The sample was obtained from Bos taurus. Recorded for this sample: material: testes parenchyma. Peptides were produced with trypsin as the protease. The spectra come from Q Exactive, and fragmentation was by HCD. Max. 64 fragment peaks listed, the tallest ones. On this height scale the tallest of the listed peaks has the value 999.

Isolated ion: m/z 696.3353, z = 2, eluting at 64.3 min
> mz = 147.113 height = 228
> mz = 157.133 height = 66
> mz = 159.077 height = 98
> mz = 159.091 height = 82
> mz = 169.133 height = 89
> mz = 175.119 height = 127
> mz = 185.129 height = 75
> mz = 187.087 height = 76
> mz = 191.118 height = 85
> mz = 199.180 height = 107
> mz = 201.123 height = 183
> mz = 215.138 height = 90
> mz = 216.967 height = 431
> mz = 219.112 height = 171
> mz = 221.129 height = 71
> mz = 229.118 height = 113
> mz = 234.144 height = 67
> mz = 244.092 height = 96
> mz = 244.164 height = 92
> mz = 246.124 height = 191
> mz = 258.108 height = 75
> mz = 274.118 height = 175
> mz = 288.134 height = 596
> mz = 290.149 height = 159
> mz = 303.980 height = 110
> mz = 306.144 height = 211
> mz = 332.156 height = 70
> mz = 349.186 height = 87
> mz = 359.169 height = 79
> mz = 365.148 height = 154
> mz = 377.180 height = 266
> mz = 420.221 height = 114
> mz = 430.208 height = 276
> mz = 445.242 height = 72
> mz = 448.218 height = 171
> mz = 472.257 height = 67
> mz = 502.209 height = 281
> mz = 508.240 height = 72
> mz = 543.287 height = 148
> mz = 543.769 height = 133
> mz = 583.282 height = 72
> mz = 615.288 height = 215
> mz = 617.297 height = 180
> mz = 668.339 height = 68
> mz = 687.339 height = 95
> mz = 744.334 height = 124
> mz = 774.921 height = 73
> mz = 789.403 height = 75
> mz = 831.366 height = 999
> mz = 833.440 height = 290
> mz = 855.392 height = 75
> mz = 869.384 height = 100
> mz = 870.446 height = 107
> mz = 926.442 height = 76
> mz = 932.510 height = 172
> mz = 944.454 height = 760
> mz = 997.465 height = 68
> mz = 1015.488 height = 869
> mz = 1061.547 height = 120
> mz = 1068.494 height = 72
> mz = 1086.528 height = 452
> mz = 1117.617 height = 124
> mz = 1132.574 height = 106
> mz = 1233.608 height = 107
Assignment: GTFAALSELHCDK
How sure: 0.99
Alternatives: none
Modifications: none
Elemental formula: C60H94N16O20S
Mass error: +0.7 ppm
From protein: Hemoglobin subunit beta (HBB, P02070)
Residues: 82-94
Organism: Bos taurus
Observed mass: 1390.656 Da
Order not shown by the fragments: G1-T2, C11-D12
Peak assignments:
> mz = 147.113 height = 228 ion = y1
> mz = 157.133 height = 66 ion = int. AL-CO
> mz = 159.077 height = 98 ion = b2
> mz = 159.091 height = 82 ion = ?
> mz = 169.133 height = 89 ion = ?
> mz = 175.119 height = 127 ion = ?
> mz = 185.129 height = 75 ion = int. AL
> mz = 187.087 height = 76 ion = ?
> mz = 191.118 height = 85 ion = int. FA-CO
> mz = 199.180 height = 107 ion = ?
> mz = 201.123 height = 183 ion = int. LS
> mz = 215.138 height = 90 ion = ?
> mz = 216.967 height = 431 ion = ?
> mz = 219.112 height = 171 ion = int. FA
> mz = 221.129 height = 71 ion = ?
> mz = 229.118 height = 113 ion = ?
> mz = 234.144 height = 67 ion = ?
> mz = 244.092 height = 96 ion = ?
> mz = 244.164 height = 92 ion = ?
> mz = 246.124 height = 191 ion = ?
> mz = 258.108 height = 75 ion = ?
> mz = 274.118 height = 175 ion = ?
> mz = 288.134 height = 596 ion = b3-H2O
> mz = 290.149 height = 159 ion = int. FAA
> mz = 303.980 height = 110 ion = ?
> mz = 306.144 height = 211 ion = b3
> mz = 332.156 height = 70 ion = ?
> mz = 349.186 height = 87 ion = a4
> mz = 359.169 height = 79 ion = b4-H2O
> mz = 365.148 height = 154 ion = y3
> mz = 377.180 height = 266 ion = b4
> mz = 420.221 height = 114 ion = a5
> mz = 430.208 height = 276 ion = b5-H2O
> mz = 445.242 height = 72 ion = ?
> mz = 448.218 height = 171 ion = b5
> mz = 472.257 height = 67 ion = ?
> mz = 502.209 height = 281 ion = y4
> mz = 508.240 height = 72 ion = y9^2
> mz = 543.287 height = 148 ion = b6-H2O
> mz = 543.769 height = 133 ion = y10^2
> mz = 583.282 height = 72 ion = ?
> mz = 615.288 height = 215 ion = y5
> mz = 617.297 height = 180 ion = y11^2
> mz = 668.339 height = 68 ion = ?
> mz = 687.339 height = 95 ion = p-H2O^2
> mz = 744.334 height = 124 ion = y6
> mz = 774.921 height = 73 ion = ?
> mz = 789.403 height = 75 ion = ?
> mz = 831.366 height = 999 ion = y7
> mz = 833.440 height = 290 ion = ?
> mz = 855.392 height = 75 ion = ?
> mz = 869.384 height = 100 ion = ?
> mz = 870.446 height = 107 ion = ?
> mz = 926.442 height = 76 ion = y8-H2O
> mz = 932.510 height = 172 ion = ?
> mz = 944.454 height = 760 ion = y8
> mz = 997.465 height = 68 ion = y9-H2O
> mz = 1015.488 height = 869 ion = y9
> mz = 1061.547 height = 120 ion = ?
> mz = 1068.494 height = 72 ion = y10-H2O
> mz = 1086.528 height = 452 ion = y10
> mz = 1117.617 height = 124 ion = ?
> mz = 1132.574 height = 106 ion = ?
> mz = 1233.608 height = 107 ion = y11